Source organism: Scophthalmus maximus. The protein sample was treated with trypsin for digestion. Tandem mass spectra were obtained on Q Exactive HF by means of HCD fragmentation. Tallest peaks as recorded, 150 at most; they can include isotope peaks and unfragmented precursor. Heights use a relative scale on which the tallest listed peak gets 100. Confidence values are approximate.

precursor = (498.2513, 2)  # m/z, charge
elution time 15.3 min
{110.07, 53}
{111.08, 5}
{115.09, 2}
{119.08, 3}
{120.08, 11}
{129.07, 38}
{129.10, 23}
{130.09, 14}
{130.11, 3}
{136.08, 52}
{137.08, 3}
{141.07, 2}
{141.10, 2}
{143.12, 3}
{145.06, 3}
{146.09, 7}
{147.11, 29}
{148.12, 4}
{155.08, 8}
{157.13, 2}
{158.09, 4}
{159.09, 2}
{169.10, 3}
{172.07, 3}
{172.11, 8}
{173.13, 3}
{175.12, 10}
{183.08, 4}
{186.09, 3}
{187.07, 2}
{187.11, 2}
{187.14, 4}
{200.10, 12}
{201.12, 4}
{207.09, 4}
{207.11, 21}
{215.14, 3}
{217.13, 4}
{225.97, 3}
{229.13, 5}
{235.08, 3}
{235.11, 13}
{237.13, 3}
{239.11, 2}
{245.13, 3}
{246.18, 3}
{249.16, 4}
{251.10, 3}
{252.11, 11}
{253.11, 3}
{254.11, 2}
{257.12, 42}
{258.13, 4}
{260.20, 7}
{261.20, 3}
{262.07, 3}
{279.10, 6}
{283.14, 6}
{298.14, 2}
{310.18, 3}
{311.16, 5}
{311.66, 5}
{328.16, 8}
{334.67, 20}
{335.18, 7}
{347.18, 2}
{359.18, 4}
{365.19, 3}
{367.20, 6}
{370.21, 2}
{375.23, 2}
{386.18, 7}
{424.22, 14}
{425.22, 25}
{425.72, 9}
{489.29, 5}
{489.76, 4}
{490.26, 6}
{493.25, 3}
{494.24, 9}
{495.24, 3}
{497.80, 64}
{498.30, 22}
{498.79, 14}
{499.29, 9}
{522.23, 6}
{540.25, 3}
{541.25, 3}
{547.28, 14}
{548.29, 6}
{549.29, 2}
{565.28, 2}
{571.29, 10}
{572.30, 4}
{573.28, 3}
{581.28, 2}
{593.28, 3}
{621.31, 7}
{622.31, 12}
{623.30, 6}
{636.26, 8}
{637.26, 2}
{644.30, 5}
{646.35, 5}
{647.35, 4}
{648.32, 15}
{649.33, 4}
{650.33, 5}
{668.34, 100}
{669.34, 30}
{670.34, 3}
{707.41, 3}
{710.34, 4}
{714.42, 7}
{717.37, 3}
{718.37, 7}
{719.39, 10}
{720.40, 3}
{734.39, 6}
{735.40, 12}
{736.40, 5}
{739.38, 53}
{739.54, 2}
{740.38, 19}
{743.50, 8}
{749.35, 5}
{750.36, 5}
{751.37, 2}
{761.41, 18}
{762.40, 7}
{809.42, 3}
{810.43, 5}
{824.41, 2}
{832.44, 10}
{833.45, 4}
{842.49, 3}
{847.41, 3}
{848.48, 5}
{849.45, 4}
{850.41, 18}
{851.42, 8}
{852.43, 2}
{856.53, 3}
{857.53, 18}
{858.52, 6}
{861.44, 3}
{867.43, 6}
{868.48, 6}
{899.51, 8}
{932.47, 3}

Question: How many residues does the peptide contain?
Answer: 10 residues long.

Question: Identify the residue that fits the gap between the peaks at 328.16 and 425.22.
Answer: With a residue mass of 97.05, proline (P) matches the gap of 97.06.

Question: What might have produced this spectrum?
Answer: GAQAPFGGYK - 99%

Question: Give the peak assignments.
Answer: 147.11 y1 | 310.18 y2 | 367.20 y3 | 424.22 y4 | 571.29 y5 | 668.34 y6 | 334.67 y6(2+) | 739.38 y7 | 867.43 y8 | 129.07 b2 | 257.12 b3 | 328.16 b4 | 425.22 b5 | 129.10 y1-18 | 130.09 y1-17 | 850.41 y8-17 | 239.11 b3-18 | 229.13 a3 | 141.10 AP-28 internal | 169.10 AP internal | 172.11 AQ-28 internal | 200.10 AQ internal | 217.13 PF-28 internal | 245.13 PF internal | 522.23 PFGGY internal | 120.08 imm. F | 136.08 imm. Y | 130.11 y1-18 isotope | 137.08 imm. Y isotope | 148.12 y1 isotope | 258.13 b3 isotope | 572.30 y5 isotope | 669.34 y6 isotope | 670.34 y6 2nd isotope | 740.38 y7 isotope | 851.42 y8-17 isotope